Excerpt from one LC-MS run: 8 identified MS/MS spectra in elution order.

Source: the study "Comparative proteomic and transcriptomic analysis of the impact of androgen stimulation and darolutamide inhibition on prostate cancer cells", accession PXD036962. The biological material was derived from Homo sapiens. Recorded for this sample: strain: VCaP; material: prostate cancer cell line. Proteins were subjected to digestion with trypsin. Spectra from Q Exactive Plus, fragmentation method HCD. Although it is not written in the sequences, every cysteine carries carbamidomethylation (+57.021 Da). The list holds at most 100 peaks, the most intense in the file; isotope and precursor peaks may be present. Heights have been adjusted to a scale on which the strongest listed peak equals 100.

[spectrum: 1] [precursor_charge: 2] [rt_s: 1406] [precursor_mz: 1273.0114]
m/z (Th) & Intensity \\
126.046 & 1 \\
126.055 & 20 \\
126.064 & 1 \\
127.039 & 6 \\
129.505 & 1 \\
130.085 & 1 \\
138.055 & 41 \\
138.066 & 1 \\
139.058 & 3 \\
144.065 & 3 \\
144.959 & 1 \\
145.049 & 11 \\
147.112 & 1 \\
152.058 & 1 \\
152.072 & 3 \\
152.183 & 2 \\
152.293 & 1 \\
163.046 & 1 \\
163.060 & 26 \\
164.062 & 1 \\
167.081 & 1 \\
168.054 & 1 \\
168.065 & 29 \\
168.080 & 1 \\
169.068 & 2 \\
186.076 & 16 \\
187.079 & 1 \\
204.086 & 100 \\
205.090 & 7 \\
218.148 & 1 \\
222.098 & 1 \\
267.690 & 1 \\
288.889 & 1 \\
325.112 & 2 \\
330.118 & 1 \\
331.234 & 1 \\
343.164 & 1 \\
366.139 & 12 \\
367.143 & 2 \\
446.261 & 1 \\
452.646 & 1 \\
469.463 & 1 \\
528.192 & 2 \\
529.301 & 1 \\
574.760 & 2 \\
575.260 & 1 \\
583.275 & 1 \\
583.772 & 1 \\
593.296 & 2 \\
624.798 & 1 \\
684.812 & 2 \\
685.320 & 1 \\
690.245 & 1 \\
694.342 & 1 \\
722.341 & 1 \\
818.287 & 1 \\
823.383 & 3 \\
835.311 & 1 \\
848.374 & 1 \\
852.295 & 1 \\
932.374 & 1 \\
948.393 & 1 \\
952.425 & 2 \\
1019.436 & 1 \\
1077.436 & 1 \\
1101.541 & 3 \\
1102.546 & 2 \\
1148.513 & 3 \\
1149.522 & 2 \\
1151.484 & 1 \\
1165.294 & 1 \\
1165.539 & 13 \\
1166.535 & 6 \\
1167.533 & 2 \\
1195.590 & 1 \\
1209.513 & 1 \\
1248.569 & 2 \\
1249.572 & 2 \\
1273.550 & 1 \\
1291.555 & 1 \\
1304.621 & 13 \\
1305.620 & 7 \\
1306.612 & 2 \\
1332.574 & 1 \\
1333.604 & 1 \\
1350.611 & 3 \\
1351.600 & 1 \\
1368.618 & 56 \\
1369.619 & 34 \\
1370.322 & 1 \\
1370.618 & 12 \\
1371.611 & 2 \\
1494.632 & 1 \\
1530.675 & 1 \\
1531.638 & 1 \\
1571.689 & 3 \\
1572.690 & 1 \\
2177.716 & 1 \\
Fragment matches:
y5 593.296
y6 722.341
y7 823.383
y8 952.425
b8 948.393
oxonium HexNAc fragment 138.055
oxonium HexNAc fragment 144.065
oxonium HexNAc-2H2O 168.065
oxonium HexNAc-H2O 186.076
oxonium HexNAc 204.086
oxonium HexHexNAc 366.139
oxonium Hex2HexNAc 528.192
Y0^2 583.275
Y1^2 684.812
Y0 1165.539
Y1 1368.618
Y2 1571.689
oxonium HexNAc fragment 13C 139.058
oxonium HexNAc-2H2O 13C 169.068
oxonium HexNAc-H2O 13C 187.079
oxonium HexNAc 13C 205.090
oxonium HexHexNAc 13C 367.143
Y0^2 13C 583.772
Y1^2 13C 685.320
Y0 13C 1166.535
Y0 13C2 1167.533
Y1 13C 1369.619
Y1 13C2 1370.618
Y1 13C3 1371.611
Y2 13C 1572.690
Top hit: VN(HexNAc2Hex6)ETEM(ox)DIAK with an M+1 precursor
Estimated confidence: 90%
Runners-up: n/a

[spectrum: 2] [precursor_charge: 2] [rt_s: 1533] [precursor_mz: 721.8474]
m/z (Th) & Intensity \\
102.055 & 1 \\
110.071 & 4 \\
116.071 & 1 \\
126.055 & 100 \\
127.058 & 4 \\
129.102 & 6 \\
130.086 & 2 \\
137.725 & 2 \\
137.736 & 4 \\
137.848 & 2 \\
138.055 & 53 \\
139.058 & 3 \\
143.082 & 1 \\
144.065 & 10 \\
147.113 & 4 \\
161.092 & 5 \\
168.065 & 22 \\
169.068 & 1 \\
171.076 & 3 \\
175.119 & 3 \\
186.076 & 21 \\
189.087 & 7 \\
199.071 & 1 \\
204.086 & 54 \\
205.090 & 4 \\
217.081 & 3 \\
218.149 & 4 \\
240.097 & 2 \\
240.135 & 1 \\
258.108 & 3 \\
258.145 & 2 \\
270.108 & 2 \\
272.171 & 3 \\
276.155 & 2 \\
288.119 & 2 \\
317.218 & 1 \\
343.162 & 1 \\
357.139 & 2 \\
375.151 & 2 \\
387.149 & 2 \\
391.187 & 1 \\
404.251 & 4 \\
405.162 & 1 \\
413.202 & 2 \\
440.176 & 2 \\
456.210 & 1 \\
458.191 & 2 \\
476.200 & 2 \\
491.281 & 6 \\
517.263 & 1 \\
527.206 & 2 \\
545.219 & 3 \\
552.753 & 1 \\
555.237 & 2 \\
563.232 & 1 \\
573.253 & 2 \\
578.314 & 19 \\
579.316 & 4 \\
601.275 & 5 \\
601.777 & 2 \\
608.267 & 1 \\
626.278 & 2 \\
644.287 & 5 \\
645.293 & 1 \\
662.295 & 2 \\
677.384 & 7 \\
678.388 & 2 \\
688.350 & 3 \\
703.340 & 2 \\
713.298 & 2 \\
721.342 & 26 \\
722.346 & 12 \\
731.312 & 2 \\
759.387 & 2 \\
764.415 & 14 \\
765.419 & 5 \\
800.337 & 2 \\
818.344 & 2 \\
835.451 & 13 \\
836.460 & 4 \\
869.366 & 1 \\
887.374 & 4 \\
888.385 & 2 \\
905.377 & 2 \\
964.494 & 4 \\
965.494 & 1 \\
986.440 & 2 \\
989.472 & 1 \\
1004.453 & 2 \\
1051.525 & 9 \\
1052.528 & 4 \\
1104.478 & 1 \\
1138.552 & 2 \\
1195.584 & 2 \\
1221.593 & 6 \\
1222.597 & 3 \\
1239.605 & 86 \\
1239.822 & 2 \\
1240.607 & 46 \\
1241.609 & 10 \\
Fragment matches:
y1 147.113
y2 218.149
y3 317.218
y4 404.251
y5 491.281
y6 578.314
y7 677.384
y8 764.415
y9 835.451
y10 964.494
y11 1051.525
y12 1138.552
b2 189.087
b4 405.162
b5 476.200
b6 563.232
b7 662.295
y1-18 129.102
y1-17 130.086
y11-18^2 517.263
b2-18 171.076
b3-18 258.108
b4-18 387.149
b5-18 458.191
b6-18 545.219
b7-18 644.287
b8-18 731.312
b9-18 818.344
b10-18 905.377
b11-18 1004.453
a2 161.092
oxonium HexNAc fragment 138.055
oxonium HexNAc fragment 144.065
oxonium HexNAc-2H2O 168.065
oxonium HexNAc-H2O 186.076
oxonium HexNAc 204.086
Y0 1239.605
internal SE-18 199.071
internal SE 217.081
internal ASV-18 240.135
internal ASV 258.145
internal SEA-18 270.108
internal SEA 288.119
internal SSEA 375.151
imm. E 102.055
oxonium HexNAc fragment 13C 139.058
oxonium HexNAc-2H2O 13C 169.068
oxonium HexNAc 13C 205.090
y6 13C 579.316
b7-18 13C 645.293
y7 13C 678.388
y8 13C 765.419
y9 13C 836.460
y10 13C 965.494
y11 13C 1052.528
Y0 13C 1240.607
Y0 13C2 1241.609
Top hit: TSSEASVSSSVAK, carrying O-linked sugar of composition HexNAc1 (+203.079 Da) at an undetermined site
Estimated confidence: 90%
Runners-up: n/a

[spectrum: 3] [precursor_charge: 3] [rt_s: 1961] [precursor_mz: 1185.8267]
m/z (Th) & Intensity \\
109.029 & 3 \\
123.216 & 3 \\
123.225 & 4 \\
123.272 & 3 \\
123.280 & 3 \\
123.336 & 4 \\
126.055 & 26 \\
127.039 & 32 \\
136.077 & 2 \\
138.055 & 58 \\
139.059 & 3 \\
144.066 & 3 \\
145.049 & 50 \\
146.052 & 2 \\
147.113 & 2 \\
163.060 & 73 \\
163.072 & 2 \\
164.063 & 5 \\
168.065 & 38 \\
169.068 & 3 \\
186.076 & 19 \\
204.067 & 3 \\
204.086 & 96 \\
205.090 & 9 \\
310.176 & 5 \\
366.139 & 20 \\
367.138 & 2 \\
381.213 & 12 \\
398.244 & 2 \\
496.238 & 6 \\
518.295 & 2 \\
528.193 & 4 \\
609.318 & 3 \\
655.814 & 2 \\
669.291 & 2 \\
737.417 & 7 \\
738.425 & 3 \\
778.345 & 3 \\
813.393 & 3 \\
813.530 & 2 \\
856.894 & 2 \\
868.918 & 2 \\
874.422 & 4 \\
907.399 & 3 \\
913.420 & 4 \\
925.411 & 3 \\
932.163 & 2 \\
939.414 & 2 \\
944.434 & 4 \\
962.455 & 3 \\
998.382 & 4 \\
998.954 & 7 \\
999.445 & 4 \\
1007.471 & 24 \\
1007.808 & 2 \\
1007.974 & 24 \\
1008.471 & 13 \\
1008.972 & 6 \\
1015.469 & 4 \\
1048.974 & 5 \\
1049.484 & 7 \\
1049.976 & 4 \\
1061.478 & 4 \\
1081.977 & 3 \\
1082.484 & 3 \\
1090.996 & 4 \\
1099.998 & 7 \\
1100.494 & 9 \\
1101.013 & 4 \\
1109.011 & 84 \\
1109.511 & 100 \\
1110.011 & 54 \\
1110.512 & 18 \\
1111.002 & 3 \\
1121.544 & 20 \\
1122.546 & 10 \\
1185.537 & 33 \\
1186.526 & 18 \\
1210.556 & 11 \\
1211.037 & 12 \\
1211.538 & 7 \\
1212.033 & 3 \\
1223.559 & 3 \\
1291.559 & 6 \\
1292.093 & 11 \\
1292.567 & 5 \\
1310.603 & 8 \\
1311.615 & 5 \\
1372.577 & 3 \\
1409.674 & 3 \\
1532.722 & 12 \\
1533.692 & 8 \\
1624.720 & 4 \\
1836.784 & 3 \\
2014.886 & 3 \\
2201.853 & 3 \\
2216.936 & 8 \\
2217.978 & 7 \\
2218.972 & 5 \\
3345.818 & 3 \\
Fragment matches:
y1 147.113
y2 310.176
y3 381.213
y4 496.238
y5 609.318
y6 737.417
y11 1310.603
y11^2 655.814
y12 1409.674
y16^2 913.420
b17-18^2 925.411
oxonium HexNAc fragment 138.055
oxonium HexNAc fragment 144.066
oxonium HexNAc-2H2O 168.065
oxonium HexNAc-H2O 186.076
oxonium HexNAc 204.086
oxonium HexHexNAc 366.139
oxonium Hex2HexNAc 528.193
Y0^2 1007.471
Y1^2 1109.011
Y2^2 1210.556
Y3^2 1291.559
Y4^2 1372.577
imm. Y 136.077
oxonium HexNAc fragment 13C 139.059
oxonium HexNAc-2H2O 13C 169.068
oxonium HexNAc 13C 205.090
y6 13C 738.425
Y0^2 13C 1007.974
Y0^2 13C2 1008.471
Y0^2 13C3 1008.972
Y1^2 13C 1109.511
Y1^2 13C2 1110.011
Y1^2 13C3 1110.512
y11 13C 1311.615
Top hit: TSN(HexNAc2Hex7)SSQVSNEQDKIDAYK with an M+1 precursor
Estimated confidence: 90%
Runners-up: n/a

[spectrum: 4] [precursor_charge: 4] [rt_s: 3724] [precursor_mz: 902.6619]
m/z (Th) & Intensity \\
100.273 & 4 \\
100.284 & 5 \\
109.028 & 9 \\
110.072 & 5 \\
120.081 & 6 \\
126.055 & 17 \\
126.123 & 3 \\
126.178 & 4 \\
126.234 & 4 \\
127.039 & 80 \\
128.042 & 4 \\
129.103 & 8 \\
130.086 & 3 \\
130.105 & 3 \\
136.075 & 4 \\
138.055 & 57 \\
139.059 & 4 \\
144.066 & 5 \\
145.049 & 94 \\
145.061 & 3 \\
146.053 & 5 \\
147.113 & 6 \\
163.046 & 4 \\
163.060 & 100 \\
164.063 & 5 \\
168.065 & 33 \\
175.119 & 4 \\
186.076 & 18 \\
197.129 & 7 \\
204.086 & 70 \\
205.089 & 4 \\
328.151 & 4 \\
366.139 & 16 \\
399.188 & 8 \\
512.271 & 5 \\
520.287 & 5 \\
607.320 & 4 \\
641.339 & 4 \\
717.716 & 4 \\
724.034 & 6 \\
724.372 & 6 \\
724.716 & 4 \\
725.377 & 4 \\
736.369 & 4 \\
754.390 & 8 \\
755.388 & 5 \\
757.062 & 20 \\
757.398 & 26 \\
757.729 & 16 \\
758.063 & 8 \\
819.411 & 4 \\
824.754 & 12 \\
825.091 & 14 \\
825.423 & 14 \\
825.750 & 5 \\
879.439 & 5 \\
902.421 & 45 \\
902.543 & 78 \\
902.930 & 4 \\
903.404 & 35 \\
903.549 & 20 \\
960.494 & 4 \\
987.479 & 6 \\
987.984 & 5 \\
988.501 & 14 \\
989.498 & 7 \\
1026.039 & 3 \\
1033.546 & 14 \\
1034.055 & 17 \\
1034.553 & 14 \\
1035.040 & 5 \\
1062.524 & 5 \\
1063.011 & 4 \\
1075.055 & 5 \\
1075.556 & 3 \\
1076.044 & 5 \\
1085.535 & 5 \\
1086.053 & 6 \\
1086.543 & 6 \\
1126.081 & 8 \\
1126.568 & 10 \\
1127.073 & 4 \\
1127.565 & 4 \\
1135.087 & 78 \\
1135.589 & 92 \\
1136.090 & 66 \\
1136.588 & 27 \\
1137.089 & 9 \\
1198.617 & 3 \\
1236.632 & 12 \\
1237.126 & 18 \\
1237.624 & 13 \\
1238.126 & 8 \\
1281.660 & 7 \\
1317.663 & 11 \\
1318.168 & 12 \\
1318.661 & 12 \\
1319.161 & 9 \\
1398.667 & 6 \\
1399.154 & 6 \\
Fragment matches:
y1 147.113
b2 197.129
b5 520.287
b6 607.320
b7 754.390
b9 988.501
b17^2 960.494
y1-18 129.103
y1-17 130.086
oxonium HexNAc fragment 138.055
oxonium HexNAc fragment 144.066
oxonium HexNAc-2H2O 168.065
oxonium HexNAc-H2O 186.076
oxonium HexNAc 204.086
oxonium HexHexNAc 366.139
Y1^3 757.062
Y2^3 824.754
Y0^2 1033.546
Y1^2 1135.087
Y2^2 1236.632
Y3^2 1317.663
imm. H 110.072
imm. F 120.081
imm. Y 136.075
oxonium HexNAc fragment 13C 139.059
oxonium HexNAc 13C 205.089
b7 13C 755.388
Y1^3 13C 757.398
Y1^3 13C2 757.729
Y1^3 13C3 758.063
Y2^3 13C 825.091
Y2^3 13C2 825.423
Y2^3 13C3 825.750
b9 13C 989.498
Y0^2 13C 1034.055
Y0^2 13C2 1034.553
Y1^2 13C 1135.589
Y1^2 13C2 1136.090
Y1^2 13C3 1136.588
Y2^2 13C 1237.126
Y2^2 13C2 1237.624
Y2^2 13C3 1238.126
Y3^2 13C 1318.168
Y3^2 13C2 1318.661
Y3^2 13C3 1319.161
Top hit: VPVSHSFPHPLYN(HexNAc2Hex7)MSLLK with an M+1 precursor
Estimated confidence: 90%
Runners-up: n/a

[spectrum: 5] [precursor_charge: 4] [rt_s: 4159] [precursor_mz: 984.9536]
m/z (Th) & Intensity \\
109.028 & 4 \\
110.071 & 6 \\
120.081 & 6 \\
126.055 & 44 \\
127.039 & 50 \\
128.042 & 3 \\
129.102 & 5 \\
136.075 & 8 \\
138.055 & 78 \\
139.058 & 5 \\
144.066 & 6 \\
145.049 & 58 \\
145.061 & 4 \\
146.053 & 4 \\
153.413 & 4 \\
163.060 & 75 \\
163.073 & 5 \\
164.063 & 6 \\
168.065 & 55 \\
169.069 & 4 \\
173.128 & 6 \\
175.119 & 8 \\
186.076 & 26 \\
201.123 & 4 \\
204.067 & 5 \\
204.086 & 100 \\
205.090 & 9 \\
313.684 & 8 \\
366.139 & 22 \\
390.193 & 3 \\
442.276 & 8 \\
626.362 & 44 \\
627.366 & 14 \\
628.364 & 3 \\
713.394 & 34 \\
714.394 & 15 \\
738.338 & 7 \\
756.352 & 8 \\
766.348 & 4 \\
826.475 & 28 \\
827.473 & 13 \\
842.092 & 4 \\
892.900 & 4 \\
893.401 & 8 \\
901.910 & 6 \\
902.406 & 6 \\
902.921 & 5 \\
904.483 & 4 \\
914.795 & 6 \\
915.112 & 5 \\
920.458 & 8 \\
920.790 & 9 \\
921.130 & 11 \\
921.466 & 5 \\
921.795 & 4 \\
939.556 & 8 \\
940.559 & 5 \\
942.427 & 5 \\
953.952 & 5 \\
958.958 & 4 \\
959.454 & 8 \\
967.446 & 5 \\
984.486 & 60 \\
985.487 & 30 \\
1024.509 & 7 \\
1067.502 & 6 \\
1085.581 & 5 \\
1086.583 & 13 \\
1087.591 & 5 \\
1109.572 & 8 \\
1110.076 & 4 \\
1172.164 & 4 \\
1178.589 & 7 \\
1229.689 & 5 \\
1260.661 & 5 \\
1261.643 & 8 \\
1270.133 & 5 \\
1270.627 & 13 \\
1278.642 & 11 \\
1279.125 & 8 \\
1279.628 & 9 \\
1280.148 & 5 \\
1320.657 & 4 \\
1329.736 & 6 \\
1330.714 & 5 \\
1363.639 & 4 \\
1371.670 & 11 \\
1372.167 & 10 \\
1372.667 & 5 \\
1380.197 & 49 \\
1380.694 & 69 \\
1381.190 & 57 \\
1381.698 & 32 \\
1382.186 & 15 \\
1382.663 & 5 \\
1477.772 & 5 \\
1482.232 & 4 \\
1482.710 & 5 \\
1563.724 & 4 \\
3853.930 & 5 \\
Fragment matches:
y1 175.119
y4 442.276
y6 626.362
y6^2 313.684
y7 713.394
y8 826.475
y9 939.556
y13 1329.736
oxonium HexNAc fragment 138.055
oxonium HexNAc fragment 144.066
oxonium HexNAc-2H2O 168.065
oxonium HexNAc-H2O 186.076
oxonium HexNAc 204.086
oxonium HexHexNAc 366.139
Y1^3 920.458
Y0^2 1278.642
Y1^2 1380.197
internal LS-28 173.128
internal LS 201.123
imm. H 110.071
imm. F 120.081
oxonium HexNAc fragment 13C 139.058
oxonium HexNAc-2H2O 13C 169.069
oxonium HexNAc 13C 205.090
y6 13C 627.366
y6 13C2 628.364
y7 13C 714.394
y8 13C 827.473
Y1^3 13C 920.790
Y1^3 13C2 921.130
Y1^3 13C3 921.466
y9 13C 940.559
Y1^2 13C 1380.694
Y1^2 13C2 1381.190
Y1^2 13C3 1381.698
Top hit: SN(HexNAc2Hex6)HTIWFGHFTTSTILSPSPGIR with an M+2 precursor
Estimated confidence: 90%
Runners-up: n/a

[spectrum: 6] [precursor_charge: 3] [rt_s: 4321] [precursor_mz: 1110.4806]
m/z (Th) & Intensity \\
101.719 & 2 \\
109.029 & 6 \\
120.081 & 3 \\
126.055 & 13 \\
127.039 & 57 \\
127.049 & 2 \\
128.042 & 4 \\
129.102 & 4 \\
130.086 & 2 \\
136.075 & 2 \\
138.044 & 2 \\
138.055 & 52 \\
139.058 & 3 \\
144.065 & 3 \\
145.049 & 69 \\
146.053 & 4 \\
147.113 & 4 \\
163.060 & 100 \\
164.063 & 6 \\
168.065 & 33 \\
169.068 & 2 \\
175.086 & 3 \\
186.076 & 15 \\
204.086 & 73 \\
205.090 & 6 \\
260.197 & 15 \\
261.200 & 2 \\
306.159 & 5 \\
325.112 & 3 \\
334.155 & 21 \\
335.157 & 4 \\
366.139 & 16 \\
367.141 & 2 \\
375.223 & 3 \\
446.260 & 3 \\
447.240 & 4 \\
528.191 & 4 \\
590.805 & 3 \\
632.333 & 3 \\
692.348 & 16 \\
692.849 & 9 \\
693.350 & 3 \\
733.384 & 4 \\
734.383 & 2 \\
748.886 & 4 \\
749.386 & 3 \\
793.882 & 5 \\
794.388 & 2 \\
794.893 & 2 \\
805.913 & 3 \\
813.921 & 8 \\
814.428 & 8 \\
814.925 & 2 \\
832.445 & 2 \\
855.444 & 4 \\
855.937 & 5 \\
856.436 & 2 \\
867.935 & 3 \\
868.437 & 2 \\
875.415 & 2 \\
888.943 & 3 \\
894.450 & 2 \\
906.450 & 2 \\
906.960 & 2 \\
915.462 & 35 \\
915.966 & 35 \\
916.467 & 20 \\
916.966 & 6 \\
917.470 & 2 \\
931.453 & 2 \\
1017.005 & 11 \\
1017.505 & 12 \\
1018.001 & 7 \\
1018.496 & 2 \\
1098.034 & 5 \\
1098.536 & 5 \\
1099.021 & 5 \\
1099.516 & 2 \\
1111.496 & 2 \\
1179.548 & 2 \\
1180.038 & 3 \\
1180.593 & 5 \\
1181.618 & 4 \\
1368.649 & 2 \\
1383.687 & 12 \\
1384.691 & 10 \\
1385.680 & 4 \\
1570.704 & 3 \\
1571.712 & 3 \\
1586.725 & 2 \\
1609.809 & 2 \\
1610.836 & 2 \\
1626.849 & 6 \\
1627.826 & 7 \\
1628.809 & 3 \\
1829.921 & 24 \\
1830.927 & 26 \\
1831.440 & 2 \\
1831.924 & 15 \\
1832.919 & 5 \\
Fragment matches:
y1 147.113
y2 260.197
y3 375.223
y4 446.260
y5 632.333
y6 733.384
y7 832.445
y10 1180.593
y10^2 590.805
b2 334.155
b3 447.240
b7 894.450
y1-18 129.102
y1-17 130.086
a2 306.159
oxonium HexNAc fragment 138.055
oxonium HexNAc fragment 144.065
oxonium HexNAc-2H2O 168.065
oxonium HexNAc-H2O 186.076
oxonium HexNAc 204.086
oxonium HexHexNAc 366.139
oxonium Hex2HexNAc 528.191
Y0^2 813.921
Y1^2 915.462
Y2^2 1017.005
Y3^2 1098.034
Y0 1626.849
Y1 1829.921
imm. F 120.081
oxonium HexNAc fragment 13C 139.058
oxonium HexNAc-2H2O 13C 169.068
oxonium HexNAc 13C 205.090
y2 13C 261.200
b2 13C 335.157
oxonium HexHexNAc 13C 367.141
y6 13C 734.383
Y0^2 13C 814.428
Y0^2 13C2 814.925
Y1^2 13C 915.966
Y1^2 13C2 916.467
Y1^2 13C3 916.966
Y2^2 13C 1017.505
Y2^2 13C2 1018.001
Y2^2 13C3 1018.496
Y3^2 13C 1098.536
Y1 13C 1830.927
Y1 13C2 1831.924
Y1 13C3 1832.919
Top hit: FWLPHN(HexNAc2Hex8)VTWADLK
Estimated confidence: 90%
Runners-up: n/a

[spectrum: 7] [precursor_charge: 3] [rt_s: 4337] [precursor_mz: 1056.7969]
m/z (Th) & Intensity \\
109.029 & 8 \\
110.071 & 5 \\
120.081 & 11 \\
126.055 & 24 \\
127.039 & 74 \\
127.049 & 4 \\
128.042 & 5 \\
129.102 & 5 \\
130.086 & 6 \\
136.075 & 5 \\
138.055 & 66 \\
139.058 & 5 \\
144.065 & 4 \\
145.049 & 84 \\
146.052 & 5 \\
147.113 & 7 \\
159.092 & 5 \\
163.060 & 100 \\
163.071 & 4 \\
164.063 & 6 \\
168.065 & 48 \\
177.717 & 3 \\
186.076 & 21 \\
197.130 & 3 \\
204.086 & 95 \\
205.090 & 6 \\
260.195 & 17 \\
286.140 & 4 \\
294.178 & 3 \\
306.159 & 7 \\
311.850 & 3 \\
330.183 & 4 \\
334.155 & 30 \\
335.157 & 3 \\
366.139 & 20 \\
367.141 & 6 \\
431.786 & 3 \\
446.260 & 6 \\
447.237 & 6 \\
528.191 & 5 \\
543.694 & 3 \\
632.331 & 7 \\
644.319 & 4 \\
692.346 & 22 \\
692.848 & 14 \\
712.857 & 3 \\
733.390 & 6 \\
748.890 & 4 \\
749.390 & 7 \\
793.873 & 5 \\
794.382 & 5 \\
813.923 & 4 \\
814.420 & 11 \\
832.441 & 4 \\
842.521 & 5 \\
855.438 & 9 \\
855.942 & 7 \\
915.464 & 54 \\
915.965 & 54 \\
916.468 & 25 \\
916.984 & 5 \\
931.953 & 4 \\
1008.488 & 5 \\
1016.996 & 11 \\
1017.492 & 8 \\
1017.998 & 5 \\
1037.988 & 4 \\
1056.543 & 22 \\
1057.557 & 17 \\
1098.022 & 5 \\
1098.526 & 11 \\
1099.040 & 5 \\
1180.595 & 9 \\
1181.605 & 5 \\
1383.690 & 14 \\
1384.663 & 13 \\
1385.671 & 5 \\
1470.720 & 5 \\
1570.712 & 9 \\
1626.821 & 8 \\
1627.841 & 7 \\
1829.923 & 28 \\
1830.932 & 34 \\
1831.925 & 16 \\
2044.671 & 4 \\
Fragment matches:
y1 147.113
y2 260.195
y4 446.260
y5 632.331
y6 733.390
y7 832.441
y10 1180.595
b2 334.155
b3 447.237
y1-18 129.102
y1-17 130.086
a2 306.159
oxonium HexNAc fragment 138.055
oxonium HexNAc fragment 144.065
oxonium HexNAc-2H2O 168.065
oxonium HexNAc-H2O 186.076
oxonium HexNAc 204.086
oxonium HexHexNAc 366.139
oxonium Hex2HexNAc 528.191
Y0^2 813.923
Y1^2 915.464
Y2^2 1016.996
Y3^2 1098.022
Y0 1626.821
Y1 1829.923
imm. H 110.071
imm. F 120.081
imm. W 159.092
oxonium HexNAc fragment 13C 139.058
oxonium HexNAc 13C 205.090
b2 13C 335.157
oxonium HexHexNAc 13C 367.141
Y0^2 13C 814.420
Y1^2 13C 915.965
Y1^2 13C2 916.468
Y2^2 13C 1017.492
Y2^2 13C2 1017.998
Y3^2 13C 1098.526
y10 13C 1181.605
Y1 13C 1830.932
Y1 13C2 1831.925
Top hit: FWLPHN(HexNAc2Hex7)VTWADLK with an M+1 precursor
Estimated confidence: 90%
Runners-up: n/a

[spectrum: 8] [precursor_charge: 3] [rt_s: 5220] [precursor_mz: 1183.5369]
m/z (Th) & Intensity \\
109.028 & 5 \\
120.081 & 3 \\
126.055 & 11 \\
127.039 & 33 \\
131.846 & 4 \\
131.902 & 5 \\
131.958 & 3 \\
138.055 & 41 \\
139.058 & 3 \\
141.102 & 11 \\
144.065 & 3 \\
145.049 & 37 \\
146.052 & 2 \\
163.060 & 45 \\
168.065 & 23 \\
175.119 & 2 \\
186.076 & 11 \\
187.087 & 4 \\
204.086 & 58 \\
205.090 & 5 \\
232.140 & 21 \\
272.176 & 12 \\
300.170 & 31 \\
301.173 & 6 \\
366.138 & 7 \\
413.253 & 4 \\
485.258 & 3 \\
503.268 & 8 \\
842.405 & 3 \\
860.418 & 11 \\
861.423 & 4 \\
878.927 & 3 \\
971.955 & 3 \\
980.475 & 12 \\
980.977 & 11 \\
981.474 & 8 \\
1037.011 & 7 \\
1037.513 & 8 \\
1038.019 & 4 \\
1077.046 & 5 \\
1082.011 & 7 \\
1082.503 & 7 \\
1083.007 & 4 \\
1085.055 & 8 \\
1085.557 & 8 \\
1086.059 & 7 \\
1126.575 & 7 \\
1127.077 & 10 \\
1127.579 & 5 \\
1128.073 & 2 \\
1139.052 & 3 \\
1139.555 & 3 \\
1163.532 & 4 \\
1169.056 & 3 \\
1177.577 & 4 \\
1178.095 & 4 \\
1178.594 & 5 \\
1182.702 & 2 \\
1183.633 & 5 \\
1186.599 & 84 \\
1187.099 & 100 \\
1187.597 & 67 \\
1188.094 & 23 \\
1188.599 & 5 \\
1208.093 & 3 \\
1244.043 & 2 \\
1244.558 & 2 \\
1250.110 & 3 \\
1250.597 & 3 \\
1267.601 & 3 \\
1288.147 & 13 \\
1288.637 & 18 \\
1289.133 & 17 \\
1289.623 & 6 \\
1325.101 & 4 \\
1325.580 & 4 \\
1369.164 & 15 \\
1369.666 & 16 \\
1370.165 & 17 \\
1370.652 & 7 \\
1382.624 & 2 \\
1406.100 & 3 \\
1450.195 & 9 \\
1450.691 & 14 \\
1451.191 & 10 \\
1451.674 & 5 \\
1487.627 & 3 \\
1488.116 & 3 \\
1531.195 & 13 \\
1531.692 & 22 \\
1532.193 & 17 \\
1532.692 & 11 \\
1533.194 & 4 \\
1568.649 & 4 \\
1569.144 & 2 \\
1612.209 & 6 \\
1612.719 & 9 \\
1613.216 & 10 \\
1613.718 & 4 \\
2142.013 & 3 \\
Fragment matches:
y1 175.119
y2 232.140
y4 503.268
y7 860.418
y15^2 878.927
b2 300.170
b3 413.253
y4-18 485.258
y7-18 842.405
a2 272.176
oxonium HexNAc fragment 138.055
oxonium HexNAc fragment 144.065
oxonium HexNAc-2H2O 168.065
oxonium HexNAc-H2O 186.076
oxonium HexNAc 204.086
oxonium HexHexNAc 366.138
Y0^2 1085.055
Y1^2 1186.599
Y3^2 1369.164
Y4^2 1450.195
oxonium HexNAc fragment 13C 139.058
oxonium HexNAc 13C 205.090
b2 13C 301.173
y7 13C 861.423
Y0^2 13C 1085.557
Y0^2 13C2 1086.059
Y1^2 13C 1187.099
Y1^2 13C2 1187.597
Y1^2 13C3 1188.094
Y3^2 13C 1369.666
Y3^2 13C2 1370.165
Y4^2 13C 1450.691
Y4^2 13C2 1451.191
Top hit: LWLPVN(HexNAc2Hex6)LTWADLEDRDGR with an M+1 precursor
Estimated confidence: 90%
Runners-up: n/a